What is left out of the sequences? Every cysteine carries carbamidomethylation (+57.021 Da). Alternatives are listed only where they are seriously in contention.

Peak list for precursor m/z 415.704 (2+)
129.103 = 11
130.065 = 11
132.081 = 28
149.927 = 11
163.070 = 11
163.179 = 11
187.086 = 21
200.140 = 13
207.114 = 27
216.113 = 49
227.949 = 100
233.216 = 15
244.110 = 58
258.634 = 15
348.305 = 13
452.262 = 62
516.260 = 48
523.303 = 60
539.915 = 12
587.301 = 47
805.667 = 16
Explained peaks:
* 216.113 = a2
* 244.110 = b2
* 258.634 = y4 2+
* 452.262 = y4-CH4SO
* 516.260 = y4
* 587.301 = y5
Leading candidate: GWAPM(ox)RP
Assignment confidence: 90%
Formula: C37H55N11O9S; Bonds covered: 2 of 6; Source protein: unspecific monooxygenase (GW7_17486, G5AW16); Protein's organism: Heterocephalus glaber; Neutral mass: 829.393 Da

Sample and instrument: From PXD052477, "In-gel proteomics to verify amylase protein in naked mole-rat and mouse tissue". The study covers Mus musculus and Heterocephalus glaber. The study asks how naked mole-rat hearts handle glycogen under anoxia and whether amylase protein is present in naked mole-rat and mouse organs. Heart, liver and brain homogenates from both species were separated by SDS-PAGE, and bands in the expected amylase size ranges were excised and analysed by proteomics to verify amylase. Experimental condition: extract: in-gel tryptic digest. Protein cleavage by trypsin. Fragmentation by HCD; spectra measured on Orbitrap Exploris 480.